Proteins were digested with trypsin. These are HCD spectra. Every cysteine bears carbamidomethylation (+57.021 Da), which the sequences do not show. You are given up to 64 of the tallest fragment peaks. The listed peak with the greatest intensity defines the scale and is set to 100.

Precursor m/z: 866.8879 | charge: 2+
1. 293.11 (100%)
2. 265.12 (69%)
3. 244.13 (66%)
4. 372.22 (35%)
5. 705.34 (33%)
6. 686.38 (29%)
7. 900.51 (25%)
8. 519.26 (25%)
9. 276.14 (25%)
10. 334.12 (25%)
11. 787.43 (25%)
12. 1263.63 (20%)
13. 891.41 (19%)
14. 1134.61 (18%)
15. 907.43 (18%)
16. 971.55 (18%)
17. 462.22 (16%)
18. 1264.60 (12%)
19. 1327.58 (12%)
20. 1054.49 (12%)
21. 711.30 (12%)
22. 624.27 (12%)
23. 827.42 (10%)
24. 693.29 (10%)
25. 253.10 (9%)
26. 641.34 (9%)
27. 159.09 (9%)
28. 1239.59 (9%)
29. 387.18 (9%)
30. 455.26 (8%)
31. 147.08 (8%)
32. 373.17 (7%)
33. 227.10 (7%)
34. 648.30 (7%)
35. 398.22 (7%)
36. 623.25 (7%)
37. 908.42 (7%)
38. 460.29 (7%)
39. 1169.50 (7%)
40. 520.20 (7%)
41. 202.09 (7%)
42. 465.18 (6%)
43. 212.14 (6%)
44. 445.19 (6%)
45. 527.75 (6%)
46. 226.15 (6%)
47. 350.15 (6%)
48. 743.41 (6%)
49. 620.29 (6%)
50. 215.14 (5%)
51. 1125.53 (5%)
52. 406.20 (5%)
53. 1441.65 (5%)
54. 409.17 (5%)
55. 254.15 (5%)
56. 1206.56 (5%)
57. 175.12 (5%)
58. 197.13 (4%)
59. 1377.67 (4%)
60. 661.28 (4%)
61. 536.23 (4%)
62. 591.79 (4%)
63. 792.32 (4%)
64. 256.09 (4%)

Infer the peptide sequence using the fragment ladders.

The precursor ion (m/z 866.8879, charge 2+) has a neutral mass of 1731.761 Da.

y ladder, read from the C-terminal end, beginning with water plus a proton (19.018):
y1 147.08: +128.06 = Q
y2 244.13: +97.05 = P
y3 372.22: +128.09 = K
y4 519.26: +147.04 = M(+15.99)
y5 705.34: +186.08 = W
y6 891.41: +186.07 = W
y7 1054.49: +163.08 = Y
y8 1169.50: +115.01 = D
y10 1327.58: +158.08 = a gap that could be A + S, or G + T
Remaining mass between the last y ion and MH+: 405.19 = an unread stretch

b series, N-terminal residue first, counted from a proton (1.007):
b2 293.11: +292.10 = a gap that could be E + Y
b3 406.20: +113.09 = L/I

Sequence with mass gaps: <292.10>L<158.08>DYWWM[Oxidation]KPQ. Read L as L or I.

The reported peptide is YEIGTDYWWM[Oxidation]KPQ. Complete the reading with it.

292.10: YE, 292.106 by calculation
158.08: GT, 158.069 by calculation
The whole peptide comes to 1731.760 Da, against 1731.761 measured.

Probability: 99%
Peak identities: y1+ 147.08 | Imm-W 159.09 | int(KP) 226.15 | y2-NH3+ 227.10 | y2+ 244.13 | a2+ 265.12 | int(M[Oxidation]K) 276.14 | b2+ 293.11 | int(WM[Oxidation]) 334.12 | int(YW) 350.15 | y3+ 372.22 | int(WW) 373.17 | int(IGTD) 387.18 | b3+ 406.20 | y4-CH4SO+ 455.26 | int(WM[Oxidation]K) 462.22 | int(DYW) 465.18 | y4+ 519.26 | int(WWM[Oxidation]) 520.20 | int(YWW) 536.23 | y5-CH4SO+ 641.34 | int(WWM[Oxidation]K) 648.30 | b6-H2O+ 661.28 | y5+ 705.34 | y6-CH4SO+ 827.42 | y6+ 891.41 | y7+ 1054.49 | y8+ 1169.50 | y9-CH4SO+ 1206.56 | y10+ 1327.58
Further peaks fit a co-eluting peptide: NHDTGVSPVFAGGVEYAITPEIATR, 3+, precursor 867.77. Ions: y1+ 175.12 | y4+ 460.29 | b6+ 624.27 | y6+ 686.38 | b7+ 711.30 | y7+ 787.43 | y8+ 900.51 | b9+ 907.43 | y9+ 971.55 | b11+ 1125.53 | y10+ 1134.61